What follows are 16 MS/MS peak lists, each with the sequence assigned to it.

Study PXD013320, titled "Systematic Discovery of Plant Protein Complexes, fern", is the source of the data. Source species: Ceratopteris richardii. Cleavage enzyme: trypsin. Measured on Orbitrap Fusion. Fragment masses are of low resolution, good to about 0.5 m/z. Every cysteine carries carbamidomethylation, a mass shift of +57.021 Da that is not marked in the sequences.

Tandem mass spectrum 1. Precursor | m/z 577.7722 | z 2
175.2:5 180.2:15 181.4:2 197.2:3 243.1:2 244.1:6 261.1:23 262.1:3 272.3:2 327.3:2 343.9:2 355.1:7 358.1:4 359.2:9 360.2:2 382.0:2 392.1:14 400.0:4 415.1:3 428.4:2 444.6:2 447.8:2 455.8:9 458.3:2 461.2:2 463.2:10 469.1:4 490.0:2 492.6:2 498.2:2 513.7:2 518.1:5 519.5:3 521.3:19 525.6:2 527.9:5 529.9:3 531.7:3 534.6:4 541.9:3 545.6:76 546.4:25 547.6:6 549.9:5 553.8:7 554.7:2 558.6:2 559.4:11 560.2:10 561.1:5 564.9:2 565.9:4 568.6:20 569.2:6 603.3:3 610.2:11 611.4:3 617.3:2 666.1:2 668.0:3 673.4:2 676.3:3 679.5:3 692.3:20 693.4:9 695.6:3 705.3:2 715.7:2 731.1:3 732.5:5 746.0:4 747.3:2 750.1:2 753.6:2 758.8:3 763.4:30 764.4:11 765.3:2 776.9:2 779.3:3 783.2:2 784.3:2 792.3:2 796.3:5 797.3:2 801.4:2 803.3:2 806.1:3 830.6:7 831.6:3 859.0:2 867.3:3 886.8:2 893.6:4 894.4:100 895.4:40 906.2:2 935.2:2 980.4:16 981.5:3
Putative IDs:
* LM(ox)MAM(ox)GEALR, probability 99%
Modified residues: oxidation on M2 and oxidation on M5
Fragment assignments: 175.2 y1 | 243.1 b2-H2O | 261.1 b2 | 359.2 y3 | 360.2 y3 isotope | 392.1 b3 | 463.2 b4 | 521.3 y9 2+ | 568.6 p-H2O 2+ | 610.2 b5 | 692.3 y6 | 693.4 y6 isotope | 763.4 y7 | 764.4 y7 isotope | 796.3 b7 | 797.3 b7 isotope | 867.3 b8 | 894.4 y8 | 895.4 y8 isotope | 980.4 b9 | 981.5 b9 isotope

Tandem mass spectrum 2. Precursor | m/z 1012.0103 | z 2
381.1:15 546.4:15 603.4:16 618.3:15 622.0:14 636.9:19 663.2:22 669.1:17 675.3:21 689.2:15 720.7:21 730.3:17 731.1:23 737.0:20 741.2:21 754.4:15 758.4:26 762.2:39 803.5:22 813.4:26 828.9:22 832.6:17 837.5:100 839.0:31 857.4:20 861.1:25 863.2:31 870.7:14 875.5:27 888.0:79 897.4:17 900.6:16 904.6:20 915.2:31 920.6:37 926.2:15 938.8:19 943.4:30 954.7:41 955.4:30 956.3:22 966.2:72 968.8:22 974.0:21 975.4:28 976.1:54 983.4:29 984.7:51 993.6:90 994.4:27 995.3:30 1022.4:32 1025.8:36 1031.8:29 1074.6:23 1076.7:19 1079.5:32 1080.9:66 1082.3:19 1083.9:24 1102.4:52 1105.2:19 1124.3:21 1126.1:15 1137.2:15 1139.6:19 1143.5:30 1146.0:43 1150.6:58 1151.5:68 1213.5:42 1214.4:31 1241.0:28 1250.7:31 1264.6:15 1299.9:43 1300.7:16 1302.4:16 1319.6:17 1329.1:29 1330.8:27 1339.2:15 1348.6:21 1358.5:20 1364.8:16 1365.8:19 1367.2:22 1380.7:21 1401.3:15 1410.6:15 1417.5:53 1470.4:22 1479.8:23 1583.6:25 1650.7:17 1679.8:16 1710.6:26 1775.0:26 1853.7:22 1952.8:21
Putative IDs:
* TFTPVIDVAGFLSEGQEGR, probability 99%
Modified residues: none
Fragment assignments: 546.4 b5 or y5 | 675.3 y6 | 762.2 y7 | 837.5 y16 2+ | 857.4 y8-H2O | 875.5 y8 | 888.0 y17 2+ | 983.4 b10-H2O | 1022.4 y9 | 1079.5 y10 | 1150.6 y11 | 1330.8 b13-H2O | 1348.6 b13 | 1364.8 y13 | 1775.0 y17

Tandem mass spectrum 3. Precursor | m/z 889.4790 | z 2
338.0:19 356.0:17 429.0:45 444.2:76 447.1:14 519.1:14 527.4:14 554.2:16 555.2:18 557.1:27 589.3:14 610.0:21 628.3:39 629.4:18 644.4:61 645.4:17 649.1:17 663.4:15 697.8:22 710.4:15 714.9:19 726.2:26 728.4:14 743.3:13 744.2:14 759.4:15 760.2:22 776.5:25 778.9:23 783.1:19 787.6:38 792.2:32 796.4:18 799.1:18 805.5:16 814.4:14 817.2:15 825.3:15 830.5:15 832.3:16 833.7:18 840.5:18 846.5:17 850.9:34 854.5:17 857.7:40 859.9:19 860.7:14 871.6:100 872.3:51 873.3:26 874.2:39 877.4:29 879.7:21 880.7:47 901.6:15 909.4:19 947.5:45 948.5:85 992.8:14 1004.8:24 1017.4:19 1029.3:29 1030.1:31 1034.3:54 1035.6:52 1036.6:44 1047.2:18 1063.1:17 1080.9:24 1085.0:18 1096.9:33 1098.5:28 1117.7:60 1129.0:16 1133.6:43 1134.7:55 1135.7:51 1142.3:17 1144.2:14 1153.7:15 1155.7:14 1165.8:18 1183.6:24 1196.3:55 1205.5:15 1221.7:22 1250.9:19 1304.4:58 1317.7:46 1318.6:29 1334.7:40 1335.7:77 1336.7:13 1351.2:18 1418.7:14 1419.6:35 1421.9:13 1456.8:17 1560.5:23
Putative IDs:
* GFVGNGIVSGFVSLPAEK, probability 99%
Modified residues: none
Fragment assignments: 444.2 y4 | 557.1 y5 | 628.3 b7-NH3 | 629.4 b7-NH3 isotope | 644.4 y6 | 743.3 y7 | 787.6 y16 2+ | 814.4 b9-NH3 | 880.7 p-H2O 2+ | 947.5 y9 | 1017.4 b11-H2O or y10-NH3 | 1034.3 y10 | 1035.6 b11 | 1133.6 y11 | 1134.7 b12 | 1221.7 b13 | 1334.7 b14

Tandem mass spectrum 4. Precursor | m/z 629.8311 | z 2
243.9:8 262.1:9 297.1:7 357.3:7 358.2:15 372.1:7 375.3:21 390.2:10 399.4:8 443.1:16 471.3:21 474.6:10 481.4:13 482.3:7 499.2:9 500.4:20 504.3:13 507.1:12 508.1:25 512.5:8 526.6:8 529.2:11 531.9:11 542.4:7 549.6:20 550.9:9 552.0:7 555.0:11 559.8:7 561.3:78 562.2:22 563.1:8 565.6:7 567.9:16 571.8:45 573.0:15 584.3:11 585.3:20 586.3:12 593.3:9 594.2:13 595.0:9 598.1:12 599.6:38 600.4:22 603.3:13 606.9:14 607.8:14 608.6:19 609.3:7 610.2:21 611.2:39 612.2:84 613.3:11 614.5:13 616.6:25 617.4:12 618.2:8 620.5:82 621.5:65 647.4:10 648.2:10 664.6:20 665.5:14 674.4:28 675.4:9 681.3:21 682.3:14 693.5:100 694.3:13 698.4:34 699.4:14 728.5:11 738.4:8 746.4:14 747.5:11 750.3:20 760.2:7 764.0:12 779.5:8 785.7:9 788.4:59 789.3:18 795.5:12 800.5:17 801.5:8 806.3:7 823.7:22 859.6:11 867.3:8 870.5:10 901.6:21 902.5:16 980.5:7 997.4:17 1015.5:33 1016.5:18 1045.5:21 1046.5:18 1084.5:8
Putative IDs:
* GWNLNLGEISR, probability 99%
Modified residues: none
Fragment assignments: 262.1 y2 | 357.3 y3-H2O | 358.2 b3 | 375.3 y3 | 471.3 b4 | 504.3 y4 | 561.3 y5 | 562.2 y5 isotope | 585.3 b5 | 620.5 p-H2O 2+ | 674.4 y6 | 675.4 y6 isotope | 681.3 b6-NH3 | 698.4 b6 | 699.4 b6 isotope | 738.4 b7-NH3 | 788.4 y7 | 789.3 y7 isotope | 867.3 b8-NH3 | 901.6 y8 | 980.5 b9-NH3 | 1015.5 y9 | 1016.5 y9 isotope | 1084.5 b10

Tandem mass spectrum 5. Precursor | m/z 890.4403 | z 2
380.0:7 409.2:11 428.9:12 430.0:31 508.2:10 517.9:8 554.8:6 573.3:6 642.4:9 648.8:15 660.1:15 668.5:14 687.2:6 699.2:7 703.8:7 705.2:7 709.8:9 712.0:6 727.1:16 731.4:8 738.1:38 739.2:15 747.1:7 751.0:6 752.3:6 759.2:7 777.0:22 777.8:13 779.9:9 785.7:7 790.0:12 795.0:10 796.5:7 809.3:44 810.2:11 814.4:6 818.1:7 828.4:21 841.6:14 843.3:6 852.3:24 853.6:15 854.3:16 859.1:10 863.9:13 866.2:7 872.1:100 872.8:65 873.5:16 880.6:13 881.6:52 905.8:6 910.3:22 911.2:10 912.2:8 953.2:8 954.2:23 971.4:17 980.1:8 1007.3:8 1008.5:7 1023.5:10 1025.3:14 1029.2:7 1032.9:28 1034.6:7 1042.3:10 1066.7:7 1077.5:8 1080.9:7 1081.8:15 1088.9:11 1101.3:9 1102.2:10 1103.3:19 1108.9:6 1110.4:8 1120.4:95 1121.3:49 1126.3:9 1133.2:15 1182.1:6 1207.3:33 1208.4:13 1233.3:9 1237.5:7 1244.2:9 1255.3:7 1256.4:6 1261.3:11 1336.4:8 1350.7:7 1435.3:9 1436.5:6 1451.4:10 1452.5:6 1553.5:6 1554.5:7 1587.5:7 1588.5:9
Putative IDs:
* LNTDESPLTATEYGIR, probability 99%
Modified residues: none
Fragment assignments: 508.2 y4 | 660.1 b6 | 738.1 y6 | 777.0 y14 2+ | 809.3 y7 | 810.2 y7 isotope | 852.3 b8-H2O | 881.6 p-H2O 2+ | 910.3 y8 | 911.2 y8 isotope | 953.2 b9-H2O | 954.2 b9-NH3 | 971.4 b9 | 1023.5 y9 | 1025.3 b10-NH3 | 1042.3 b10 | 1120.4 y10 | 1121.3 y10 isotope | 1126.3 b11-NH3 | 1207.3 y11 | 1208.4 y11 isotope | 1255.3 b12-NH3 | 1256.4 b12-NH3 isotope | 1336.4 y12 | 1451.4 y13 | 1452.5 y13 isotope | 1587.5 b15-H2O | 1588.5 b15-NH3

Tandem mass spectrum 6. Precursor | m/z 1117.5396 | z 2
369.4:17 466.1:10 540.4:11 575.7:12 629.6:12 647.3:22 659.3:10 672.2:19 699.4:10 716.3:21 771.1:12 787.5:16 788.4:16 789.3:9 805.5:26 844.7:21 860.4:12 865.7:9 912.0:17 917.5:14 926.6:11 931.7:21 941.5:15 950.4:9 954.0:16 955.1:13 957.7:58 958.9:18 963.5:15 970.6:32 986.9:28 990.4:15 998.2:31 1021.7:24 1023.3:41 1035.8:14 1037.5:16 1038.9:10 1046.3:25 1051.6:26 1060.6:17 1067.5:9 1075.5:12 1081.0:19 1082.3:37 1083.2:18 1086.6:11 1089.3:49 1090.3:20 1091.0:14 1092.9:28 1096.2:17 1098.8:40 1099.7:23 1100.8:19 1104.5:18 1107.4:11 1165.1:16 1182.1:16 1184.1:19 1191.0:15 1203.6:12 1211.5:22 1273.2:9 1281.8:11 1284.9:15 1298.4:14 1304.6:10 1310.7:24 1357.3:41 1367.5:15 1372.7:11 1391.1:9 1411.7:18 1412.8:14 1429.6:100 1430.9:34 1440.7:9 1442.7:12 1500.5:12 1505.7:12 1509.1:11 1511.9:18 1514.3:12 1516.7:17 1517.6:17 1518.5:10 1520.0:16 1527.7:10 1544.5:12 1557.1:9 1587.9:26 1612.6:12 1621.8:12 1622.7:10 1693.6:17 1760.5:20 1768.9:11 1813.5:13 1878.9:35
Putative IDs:
* ADSILFASPEYNYSM(ox)TAPLK, probability 90%
Modified residues: oxidation on M15
Fragment assignments: 647.3 b6 | 659.3 y6-NH3 | 787.5 b8-H2O | 805.5 b8 | 926.6 y8 | 1082.3 y19 2+ | 1203.6 y10 | 1411.7 y12-H2O | 1412.8 y12-H2O isotope | 1429.6 y12 | 1516.7 y13 | 1517.6 y13 isotope | 1587.9 y14

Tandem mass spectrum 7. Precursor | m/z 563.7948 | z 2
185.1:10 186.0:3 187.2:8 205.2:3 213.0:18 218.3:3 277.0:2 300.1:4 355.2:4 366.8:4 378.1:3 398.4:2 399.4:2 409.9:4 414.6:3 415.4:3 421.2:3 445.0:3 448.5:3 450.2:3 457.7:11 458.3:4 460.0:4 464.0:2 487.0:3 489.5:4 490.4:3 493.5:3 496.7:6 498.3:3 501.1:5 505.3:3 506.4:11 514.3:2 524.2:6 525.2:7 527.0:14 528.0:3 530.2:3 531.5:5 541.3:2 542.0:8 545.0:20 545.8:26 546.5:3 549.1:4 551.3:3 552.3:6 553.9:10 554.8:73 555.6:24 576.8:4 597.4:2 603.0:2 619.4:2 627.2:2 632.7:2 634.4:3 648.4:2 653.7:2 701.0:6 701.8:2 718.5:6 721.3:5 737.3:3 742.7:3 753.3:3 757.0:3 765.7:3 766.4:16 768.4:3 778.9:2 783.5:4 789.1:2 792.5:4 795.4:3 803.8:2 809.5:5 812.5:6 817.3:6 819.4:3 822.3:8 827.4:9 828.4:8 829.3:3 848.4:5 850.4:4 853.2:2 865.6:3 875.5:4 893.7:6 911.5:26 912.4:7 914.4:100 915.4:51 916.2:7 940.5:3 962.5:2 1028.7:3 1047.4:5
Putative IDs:
* VISGM(ox)DVVYK, probability 95%
Modified residues: oxidation on M5
Fragment assignments: 185.1 a2 | 213.0 b2 | 300.1 b3 | 457.7 y8 2+ | 554.8 p-H2O 2+ | 753.3 y6-NH3 | 817.3 b8 | 827.4 y7 | 914.4 y8 | 915.4 y8 isotope | 962.5 b9-H2O

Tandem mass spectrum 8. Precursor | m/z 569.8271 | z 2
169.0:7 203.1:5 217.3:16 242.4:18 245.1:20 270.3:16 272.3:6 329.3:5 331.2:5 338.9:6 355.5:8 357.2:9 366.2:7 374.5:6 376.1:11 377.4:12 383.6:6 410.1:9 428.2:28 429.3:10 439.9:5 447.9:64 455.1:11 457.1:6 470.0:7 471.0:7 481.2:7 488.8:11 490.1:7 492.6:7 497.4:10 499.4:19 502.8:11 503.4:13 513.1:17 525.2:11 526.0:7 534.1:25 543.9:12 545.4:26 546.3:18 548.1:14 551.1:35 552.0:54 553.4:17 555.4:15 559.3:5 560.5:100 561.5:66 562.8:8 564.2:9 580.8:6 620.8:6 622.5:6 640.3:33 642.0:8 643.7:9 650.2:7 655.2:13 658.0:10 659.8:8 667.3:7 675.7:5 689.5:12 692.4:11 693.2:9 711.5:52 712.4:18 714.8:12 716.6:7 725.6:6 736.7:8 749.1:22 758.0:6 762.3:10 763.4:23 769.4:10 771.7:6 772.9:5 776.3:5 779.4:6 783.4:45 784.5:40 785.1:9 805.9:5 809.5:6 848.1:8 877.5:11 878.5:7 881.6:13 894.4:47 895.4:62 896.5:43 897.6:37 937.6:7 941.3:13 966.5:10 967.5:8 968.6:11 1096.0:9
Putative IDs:
* VASGIAAPDIPK, probability 99%
Modified residues: none
Fragment assignments: 357.2 y3 | 410.1 b5-H2O | 428.2 b5 | 429.3 b5 isotope | 481.2 b6-H2O | 499.4 b6 | 560.5 p-H2O 2+ | 640.3 y6 | 667.3 b8 | 711.5 y7 | 712.4 y7 isotope | 877.5 b10-H2O | 878.5 b10-H2O isotope | 895.4 b10 | 896.5 b10 isotope | 968.6 y10

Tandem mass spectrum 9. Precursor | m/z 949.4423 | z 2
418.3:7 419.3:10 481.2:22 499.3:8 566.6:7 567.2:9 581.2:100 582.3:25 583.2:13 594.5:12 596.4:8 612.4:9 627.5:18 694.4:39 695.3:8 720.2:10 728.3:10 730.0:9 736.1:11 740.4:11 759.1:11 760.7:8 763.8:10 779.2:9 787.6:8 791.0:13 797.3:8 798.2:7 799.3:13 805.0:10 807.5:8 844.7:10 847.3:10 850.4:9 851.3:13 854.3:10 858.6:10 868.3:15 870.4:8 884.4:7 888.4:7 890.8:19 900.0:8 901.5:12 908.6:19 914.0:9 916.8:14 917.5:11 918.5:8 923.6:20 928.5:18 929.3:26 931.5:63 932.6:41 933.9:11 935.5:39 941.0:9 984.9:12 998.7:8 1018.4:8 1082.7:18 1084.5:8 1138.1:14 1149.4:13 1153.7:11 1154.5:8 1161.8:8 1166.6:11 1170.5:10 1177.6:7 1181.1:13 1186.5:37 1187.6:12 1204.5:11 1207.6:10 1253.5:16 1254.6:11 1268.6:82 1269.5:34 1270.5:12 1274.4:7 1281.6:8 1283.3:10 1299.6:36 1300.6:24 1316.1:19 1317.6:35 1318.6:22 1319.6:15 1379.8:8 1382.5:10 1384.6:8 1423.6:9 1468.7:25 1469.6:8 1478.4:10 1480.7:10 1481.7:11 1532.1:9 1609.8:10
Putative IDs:
* EWNSIDAM(ox)QLIYENR, probability 99%
Modified residues: oxidation on M8
Fragment assignments: 418.3 y3 | 499.3 b4-H2O | 581.2 y4 | 582.3 y4 isotope | 694.4 y5 | 695.3 y5 isotope | 728.3 b6-NH3 | 799.3 b7-NH3 | 807.5 y6 | 917.5 y7-H2O | 935.5 y7 | 1153.7 y9 | 1154.5 y9 isotope | 1186.5 b10-H2O | 1187.6 b10-H2O isotope | 1204.5 b10 | 1268.6 y10 | 1269.5 y10 isotope | 1299.6 b11-H2O | 1317.6 b11 | 1318.6 b11 isotope | 1468.7 y12 | 1469.6 y12 isotope | 1480.7 b12 | 1481.7 b12 isotope | 1609.8 b13

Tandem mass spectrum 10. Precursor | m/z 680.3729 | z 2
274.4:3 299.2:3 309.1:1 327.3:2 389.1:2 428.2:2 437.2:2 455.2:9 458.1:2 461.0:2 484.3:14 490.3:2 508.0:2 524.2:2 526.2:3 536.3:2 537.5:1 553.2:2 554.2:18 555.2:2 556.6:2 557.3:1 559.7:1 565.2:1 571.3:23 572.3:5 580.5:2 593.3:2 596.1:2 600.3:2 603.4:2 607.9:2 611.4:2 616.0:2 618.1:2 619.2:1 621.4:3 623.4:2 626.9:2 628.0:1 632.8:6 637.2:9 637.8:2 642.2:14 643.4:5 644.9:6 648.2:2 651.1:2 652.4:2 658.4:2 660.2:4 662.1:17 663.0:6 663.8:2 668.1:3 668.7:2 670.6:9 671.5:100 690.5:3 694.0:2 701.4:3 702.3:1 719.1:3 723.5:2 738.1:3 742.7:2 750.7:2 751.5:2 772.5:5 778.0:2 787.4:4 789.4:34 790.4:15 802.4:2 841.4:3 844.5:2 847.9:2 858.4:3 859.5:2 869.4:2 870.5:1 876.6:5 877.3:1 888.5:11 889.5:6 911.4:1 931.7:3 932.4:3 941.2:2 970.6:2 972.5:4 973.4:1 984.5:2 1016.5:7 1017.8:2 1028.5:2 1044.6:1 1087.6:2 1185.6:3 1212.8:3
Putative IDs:
* QGSAQVFASPLVR, probability 99%
Modified residues: none
Fragment assignments: 455.2 b5-NH3 | 484.3 y4 | 554.2 b6-NH3 | 555.2 b6-NH3 isotope | 571.3 b6 or y5 | 642.2 y6 | 643.4 y6 isotope | 671.5 p-H2O 2+ | 789.4 y7 | 790.4 y7 isotope | 858.4 b9-H2O | 888.5 y8 | 889.5 y8 isotope | 1016.5 y9 | 1185.6 b12

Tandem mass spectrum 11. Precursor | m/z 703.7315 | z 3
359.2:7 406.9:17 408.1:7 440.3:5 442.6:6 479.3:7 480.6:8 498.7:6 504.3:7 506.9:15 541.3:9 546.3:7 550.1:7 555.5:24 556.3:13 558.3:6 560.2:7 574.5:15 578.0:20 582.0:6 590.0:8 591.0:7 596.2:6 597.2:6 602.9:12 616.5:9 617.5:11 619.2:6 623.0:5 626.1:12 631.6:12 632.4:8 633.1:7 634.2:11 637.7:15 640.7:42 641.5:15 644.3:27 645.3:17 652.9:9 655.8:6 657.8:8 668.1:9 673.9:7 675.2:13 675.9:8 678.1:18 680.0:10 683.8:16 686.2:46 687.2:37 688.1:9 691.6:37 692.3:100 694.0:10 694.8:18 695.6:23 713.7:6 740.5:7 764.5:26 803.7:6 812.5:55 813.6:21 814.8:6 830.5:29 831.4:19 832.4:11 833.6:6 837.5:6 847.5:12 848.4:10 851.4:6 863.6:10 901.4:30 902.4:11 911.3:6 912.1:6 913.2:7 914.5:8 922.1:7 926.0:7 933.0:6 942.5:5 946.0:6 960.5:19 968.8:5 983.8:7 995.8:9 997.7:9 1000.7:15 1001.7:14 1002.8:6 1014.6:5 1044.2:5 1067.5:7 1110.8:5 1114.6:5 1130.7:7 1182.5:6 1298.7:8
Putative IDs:
* QVWIGQNGLLSTPAVSAVIR, probability 90%
Modified residues: none
Fragment assignments: 406.9 y8 2+ | 440.3 y4-H2O | 555.5 b10 2+ | 640.7 b12-H2O 2+ | 644.3 y6 | 812.5 y8 | 813.6 y8 isotope | 1000.7 y10

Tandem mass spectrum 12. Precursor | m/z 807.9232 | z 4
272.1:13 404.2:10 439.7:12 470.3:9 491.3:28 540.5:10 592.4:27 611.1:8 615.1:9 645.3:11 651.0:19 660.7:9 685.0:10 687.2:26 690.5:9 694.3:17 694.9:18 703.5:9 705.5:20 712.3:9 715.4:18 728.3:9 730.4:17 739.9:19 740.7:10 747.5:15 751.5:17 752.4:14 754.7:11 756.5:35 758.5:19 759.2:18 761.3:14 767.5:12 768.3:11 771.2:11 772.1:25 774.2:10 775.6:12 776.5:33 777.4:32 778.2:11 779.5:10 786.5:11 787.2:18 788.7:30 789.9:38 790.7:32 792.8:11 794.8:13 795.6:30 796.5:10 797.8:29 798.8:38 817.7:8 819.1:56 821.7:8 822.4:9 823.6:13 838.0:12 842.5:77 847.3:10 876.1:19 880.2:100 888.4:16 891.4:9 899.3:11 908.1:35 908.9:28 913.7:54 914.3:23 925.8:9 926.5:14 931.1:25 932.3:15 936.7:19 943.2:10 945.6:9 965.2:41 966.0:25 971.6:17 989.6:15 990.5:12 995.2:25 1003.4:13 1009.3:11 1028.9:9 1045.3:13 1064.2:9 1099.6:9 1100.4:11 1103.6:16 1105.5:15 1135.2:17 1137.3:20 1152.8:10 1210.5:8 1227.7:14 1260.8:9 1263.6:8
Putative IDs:
* LAAPM(ox)DTINVHLHEGSILPLQDAALTSSAAR, probability 98%
Modified residues: oxidation on M5
Fragment assignments: 404.2 y4 | 491.3 y5 | 592.4 y6 | 705.5 y7 | 715.4 b13 2+ | 756.5 b21 3+ | 758.5 y8-H2O | 776.5 y8 | 842.5 b24 3+ | 880.2 b25 3+ | 913.7 b26 3+ | 926.5 b9-NH3 | 965.2 b18 2+

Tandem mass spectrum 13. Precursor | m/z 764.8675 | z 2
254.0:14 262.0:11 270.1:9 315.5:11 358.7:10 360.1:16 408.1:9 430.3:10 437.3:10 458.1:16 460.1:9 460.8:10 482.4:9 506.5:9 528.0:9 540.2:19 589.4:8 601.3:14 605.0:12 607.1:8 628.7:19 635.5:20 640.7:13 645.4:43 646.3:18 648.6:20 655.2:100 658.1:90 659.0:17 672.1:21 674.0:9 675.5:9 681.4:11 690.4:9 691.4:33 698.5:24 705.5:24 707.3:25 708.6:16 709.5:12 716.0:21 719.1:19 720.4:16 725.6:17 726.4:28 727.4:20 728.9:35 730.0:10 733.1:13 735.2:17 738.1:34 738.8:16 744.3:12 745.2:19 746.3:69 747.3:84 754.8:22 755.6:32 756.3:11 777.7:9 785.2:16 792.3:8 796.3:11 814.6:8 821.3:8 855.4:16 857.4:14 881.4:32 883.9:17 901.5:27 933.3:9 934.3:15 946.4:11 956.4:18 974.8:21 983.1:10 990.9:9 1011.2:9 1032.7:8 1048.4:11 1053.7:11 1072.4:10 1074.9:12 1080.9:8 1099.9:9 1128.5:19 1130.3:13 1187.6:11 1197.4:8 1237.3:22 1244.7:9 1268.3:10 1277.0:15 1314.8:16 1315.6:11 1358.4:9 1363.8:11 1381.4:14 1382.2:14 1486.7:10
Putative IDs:
* ITWGDTASSAGSTFK, probability 99%
Modified residues: none
Fragment assignments: 430.3 a4 | 458.1 b4 | 482.4 y4 | 658.1 y13 2+ | 745.2 b7 | 755.6 p-H2O 2+ | 855.4 y9 | 901.5 b9-H2O | 956.4 y10 | 1128.5 y12 | 1314.8 y13 | 1315.6 y13 isotope

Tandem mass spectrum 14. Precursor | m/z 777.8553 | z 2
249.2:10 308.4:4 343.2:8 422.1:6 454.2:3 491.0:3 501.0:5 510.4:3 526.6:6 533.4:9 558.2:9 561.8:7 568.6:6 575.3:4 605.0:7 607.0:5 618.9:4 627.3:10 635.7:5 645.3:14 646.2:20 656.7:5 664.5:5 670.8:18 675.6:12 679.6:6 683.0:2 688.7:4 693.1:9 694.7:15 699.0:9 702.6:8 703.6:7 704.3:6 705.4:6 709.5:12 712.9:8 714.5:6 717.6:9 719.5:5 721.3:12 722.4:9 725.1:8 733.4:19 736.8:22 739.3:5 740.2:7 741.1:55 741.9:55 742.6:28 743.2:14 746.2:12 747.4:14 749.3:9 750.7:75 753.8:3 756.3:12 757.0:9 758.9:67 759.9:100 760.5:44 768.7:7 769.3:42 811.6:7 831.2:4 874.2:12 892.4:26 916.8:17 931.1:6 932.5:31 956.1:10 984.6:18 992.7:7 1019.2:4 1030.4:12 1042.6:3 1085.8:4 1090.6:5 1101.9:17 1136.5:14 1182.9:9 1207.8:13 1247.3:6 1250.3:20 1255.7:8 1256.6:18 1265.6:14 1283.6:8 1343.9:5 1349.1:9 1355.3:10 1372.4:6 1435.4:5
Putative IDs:
* FSDDGTTSVSGTQPR, probability 90%
Modified residues: none
Fragment assignments: 558.2 y5 | 627.3 y6-H2O | 645.3 y6 | 704.3 y14 2+ | 769.3 p-H2O 2+ | 892.4 b9-H2O | 932.5 y9 | 1090.6 y11 | 1265.6 b13-H2O | 1283.6 b13

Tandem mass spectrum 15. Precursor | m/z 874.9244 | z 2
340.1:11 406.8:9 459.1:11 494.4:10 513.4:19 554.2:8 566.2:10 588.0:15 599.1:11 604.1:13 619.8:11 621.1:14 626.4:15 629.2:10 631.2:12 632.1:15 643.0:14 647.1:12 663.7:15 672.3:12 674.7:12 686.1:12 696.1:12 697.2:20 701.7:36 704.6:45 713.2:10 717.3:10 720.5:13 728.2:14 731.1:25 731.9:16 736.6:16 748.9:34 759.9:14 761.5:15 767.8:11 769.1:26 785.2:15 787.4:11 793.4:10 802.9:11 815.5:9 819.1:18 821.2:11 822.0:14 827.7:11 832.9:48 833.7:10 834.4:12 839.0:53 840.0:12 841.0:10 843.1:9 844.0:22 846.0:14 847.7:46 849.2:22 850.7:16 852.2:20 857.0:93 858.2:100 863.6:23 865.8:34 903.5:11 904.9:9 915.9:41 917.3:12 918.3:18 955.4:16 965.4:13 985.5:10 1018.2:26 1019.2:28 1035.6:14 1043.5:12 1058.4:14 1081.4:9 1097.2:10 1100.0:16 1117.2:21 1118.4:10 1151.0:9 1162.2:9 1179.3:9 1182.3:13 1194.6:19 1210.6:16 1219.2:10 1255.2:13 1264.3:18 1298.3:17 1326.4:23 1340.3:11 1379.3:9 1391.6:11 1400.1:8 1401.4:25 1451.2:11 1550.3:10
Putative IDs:
* LYAHFVNAPSNDWSK, probability 90%
Modified residues: none
Fragment assignments: 604.1 a5 | 632.1 b5 | 701.7 y12 2+ | 713.2 b6-H2O | 731.1 b6 | 736.6 y13 2+ | 832.9 y7 | 833.7 y7 isotope | 865.8 p-H2O 2+ | 1018.2 y9 | 1117.2 y10 | 1264.3 y11 | 1401.4 y12

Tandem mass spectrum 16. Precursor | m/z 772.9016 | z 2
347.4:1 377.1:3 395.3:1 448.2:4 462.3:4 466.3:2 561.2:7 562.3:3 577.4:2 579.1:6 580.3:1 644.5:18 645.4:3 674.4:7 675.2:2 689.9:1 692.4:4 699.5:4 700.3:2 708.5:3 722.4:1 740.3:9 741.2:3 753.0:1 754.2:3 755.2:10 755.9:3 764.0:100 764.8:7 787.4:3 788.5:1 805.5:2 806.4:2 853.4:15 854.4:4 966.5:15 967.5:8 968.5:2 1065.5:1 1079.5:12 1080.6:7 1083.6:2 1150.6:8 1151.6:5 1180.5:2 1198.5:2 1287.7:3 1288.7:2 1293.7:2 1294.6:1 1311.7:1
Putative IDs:
* EQHALIIYDDLSK, probability 99%
Modified residues: none
Fragment assignments: 377.1 b3-H2O | 448.2 b4-H2O | 462.3 y4 | 561.2 b5-H2O | 579.1 b5 | 580.3 b5 isotope | 644.5 y11 2+ | 674.4 b6-H2O | 675.2 b6-H2O isotope | 692.4 b6 | 708.5 y12 2+ | 740.3 y6 | 741.2 y6 isotope | 764.0 p-H2O 2+ | 787.4 b7-H2O | 853.4 y7 | 854.4 y7 isotope | 966.5 y8 | 967.5 y8 isotope | 1065.5 b9-H2O | 1079.5 y9 | 1080.6 y9 isotope | 1083.6 b9 | 1150.6 y10 | 1151.6 y10 isotope | 1180.5 b10-H2O | 1287.7 y11 | 1288.7 y11 isotope | 1311.7 b11